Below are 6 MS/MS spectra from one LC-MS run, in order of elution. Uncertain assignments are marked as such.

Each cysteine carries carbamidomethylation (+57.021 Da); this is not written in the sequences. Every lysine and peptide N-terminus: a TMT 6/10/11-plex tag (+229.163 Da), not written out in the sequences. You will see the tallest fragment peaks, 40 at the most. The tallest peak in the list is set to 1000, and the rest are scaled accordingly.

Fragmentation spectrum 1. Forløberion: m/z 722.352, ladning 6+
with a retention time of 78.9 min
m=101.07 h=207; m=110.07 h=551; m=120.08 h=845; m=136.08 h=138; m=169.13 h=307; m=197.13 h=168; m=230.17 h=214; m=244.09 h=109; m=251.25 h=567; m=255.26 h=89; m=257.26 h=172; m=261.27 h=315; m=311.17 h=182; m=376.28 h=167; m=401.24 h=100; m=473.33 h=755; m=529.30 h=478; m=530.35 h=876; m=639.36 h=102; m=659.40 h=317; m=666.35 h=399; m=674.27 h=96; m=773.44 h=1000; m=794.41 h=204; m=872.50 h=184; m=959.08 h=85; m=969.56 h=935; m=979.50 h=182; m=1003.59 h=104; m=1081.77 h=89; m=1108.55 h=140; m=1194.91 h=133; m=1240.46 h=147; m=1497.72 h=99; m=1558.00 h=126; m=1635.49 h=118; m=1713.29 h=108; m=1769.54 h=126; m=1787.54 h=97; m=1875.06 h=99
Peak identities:
376.28 y1 +K
473.33 y2 +P
530.35 y3 +G
659.40 y4 +E
773.44 y5 +N
872.50 y6 +V
969.56 y7 +P
401.24 b3 +GGG
529.30 b4 +Q
666.35 b5 +H
794.41 b6 +Q
979.50 b8 +GQ
169.13 int. PV-CO
197.13 int. PV
244.09 int. DQ
311.17 int. PVN
101.07 Q immonium
110.07 H immonium
120.08 F immonium
136.08 Y immonium
230.17 tag ion
Top hit: GGGQHQGQQQFGGHGGGGGHGGHSSNYDQVFLPVNEGPK
Est. probability: 0.90

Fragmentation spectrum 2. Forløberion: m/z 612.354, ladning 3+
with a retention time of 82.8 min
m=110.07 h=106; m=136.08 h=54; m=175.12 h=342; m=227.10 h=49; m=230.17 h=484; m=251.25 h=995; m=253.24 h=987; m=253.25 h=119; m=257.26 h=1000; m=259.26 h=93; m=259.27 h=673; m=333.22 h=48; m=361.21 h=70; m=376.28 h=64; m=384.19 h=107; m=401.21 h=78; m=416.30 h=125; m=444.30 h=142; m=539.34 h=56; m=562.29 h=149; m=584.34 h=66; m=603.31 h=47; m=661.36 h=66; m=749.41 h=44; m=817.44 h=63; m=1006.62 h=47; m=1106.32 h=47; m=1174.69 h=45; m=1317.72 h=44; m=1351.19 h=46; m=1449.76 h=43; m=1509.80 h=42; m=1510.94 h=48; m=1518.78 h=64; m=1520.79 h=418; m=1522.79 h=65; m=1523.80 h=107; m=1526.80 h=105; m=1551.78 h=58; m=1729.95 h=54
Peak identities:
175.12 y1 +R
401.21 y3 +PE
603.31 y5 +TT
817.44 y7 +TI
1174.69 y8 +K
361.21 b1 +M
562.29 b3 +SN
661.36 b4 +V
384.19 y3-NH3
333.22 a1
230.17 tag ion
Top hit: MSNVKTITTPER
Est. probability: 0.90

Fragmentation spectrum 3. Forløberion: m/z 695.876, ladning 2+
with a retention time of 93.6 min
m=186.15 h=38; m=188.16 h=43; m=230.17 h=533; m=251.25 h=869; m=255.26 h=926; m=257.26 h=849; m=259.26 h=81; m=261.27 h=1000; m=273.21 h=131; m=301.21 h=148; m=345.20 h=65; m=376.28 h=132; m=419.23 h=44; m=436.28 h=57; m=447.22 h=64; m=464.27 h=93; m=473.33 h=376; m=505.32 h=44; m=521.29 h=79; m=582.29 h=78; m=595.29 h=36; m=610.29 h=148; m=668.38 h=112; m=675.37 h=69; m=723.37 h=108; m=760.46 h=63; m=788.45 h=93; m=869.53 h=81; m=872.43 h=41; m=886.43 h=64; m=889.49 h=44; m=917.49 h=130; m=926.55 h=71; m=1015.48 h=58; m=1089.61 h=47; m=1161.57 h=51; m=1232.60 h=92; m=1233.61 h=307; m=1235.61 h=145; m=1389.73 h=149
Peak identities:
376.28 y1 +K
505.32 y2 +E
668.38 y3 +Y
447.22 b2 +GC
610.29 b3 +Y
723.37 b4 +I
886.43 b5 +Y
1015.48 b6 +E
419.23 a2
582.29 a3
230.17 tag ion
Top hit: GCYIYEK
Est. probability: 0.90

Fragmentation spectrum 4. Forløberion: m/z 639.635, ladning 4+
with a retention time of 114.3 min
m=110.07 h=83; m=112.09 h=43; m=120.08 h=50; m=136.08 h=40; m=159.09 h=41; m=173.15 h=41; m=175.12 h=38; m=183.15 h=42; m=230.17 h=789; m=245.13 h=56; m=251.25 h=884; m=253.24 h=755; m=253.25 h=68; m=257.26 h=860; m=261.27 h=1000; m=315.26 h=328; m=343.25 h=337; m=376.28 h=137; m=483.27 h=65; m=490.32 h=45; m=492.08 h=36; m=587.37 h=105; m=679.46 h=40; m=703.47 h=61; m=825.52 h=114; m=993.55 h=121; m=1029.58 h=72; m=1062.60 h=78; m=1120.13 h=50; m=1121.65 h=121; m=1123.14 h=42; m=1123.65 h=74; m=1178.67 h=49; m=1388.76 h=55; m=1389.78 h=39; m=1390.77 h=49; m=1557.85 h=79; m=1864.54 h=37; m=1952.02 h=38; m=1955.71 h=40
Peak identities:
376.28 y1 +K
343.25 b1 +I
587.37 b3 +PF
825.52 b5-NH3
315.26 a1
112.09 R-NH3 immonium
120.08 F immonium
230.17 tag ion
Top hit: IPFVRPAPIDQEETKK
Est. probability: 0.60

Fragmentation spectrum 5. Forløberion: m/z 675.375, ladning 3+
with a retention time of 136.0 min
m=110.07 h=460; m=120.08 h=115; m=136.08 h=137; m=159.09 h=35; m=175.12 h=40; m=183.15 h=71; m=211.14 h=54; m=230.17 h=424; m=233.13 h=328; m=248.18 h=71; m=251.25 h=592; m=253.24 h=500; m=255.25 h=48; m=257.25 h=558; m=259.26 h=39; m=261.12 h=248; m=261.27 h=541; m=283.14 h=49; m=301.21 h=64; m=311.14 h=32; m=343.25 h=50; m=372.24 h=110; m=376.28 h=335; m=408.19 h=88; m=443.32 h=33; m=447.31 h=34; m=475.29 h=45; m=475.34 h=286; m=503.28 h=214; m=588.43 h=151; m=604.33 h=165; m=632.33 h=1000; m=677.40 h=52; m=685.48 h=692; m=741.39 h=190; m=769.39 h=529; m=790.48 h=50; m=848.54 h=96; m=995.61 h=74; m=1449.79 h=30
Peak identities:
376.28 y1 +K
475.34 y2 +V
588.43 y3 +I
685.48 y4 +P
848.54 y5 +Y
995.61 y6 +F
301.21 b1 +A
372.24 b2 +A
503.28 b3 +M
632.33 b4 +E
769.39 b5 +H
475.29 a3
604.33 a4
741.39 a5
183.15 int. PI-CO
211.14 int. PI
233.13 int. PY-CO
261.12 int. PY
283.14 int. YF-CO
311.14 int. YF
408.19 int. PYF
110.07 H immonium
120.08 F immonium
136.08 Y immonium
230.17 tag ion
Top hit: AAMEHPYFYPIVK
Est. probability: 0.99

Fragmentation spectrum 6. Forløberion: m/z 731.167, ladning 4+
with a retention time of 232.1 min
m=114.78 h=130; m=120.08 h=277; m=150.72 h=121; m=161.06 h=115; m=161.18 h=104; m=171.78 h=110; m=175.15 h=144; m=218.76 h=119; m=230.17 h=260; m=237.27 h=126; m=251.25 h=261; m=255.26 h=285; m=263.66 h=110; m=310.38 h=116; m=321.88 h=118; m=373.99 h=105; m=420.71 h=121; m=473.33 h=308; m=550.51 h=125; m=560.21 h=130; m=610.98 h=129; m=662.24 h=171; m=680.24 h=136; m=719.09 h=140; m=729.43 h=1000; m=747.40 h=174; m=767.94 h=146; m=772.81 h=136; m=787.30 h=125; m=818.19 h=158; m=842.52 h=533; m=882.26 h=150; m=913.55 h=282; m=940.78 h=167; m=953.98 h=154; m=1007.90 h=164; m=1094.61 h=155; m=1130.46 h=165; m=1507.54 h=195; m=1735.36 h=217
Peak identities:
473.33 y2 +PK
747.40 y4 +CN
729.43 b5
842.52 b6 +L
913.55 b7 +A
120.08 F immonium
230.17 tag ion
Top hit: LTVADLAAFDMLDKLVCNPK
Est. probability: 0.90

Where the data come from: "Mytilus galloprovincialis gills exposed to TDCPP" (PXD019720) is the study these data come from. organism=Mytilus galloprovincialis. Sample details: run type: fraction series; material: gills; mixed conditions: control, solvent control (acetone) and TDCPP 10 µg/L at 7 and 28 days; extract: high pH reversed-phase peptide fraction; fraction: fraction 7. The peptides result from digestion with trypsin. MS/MS acquired on LTQ Orbitrap Elite.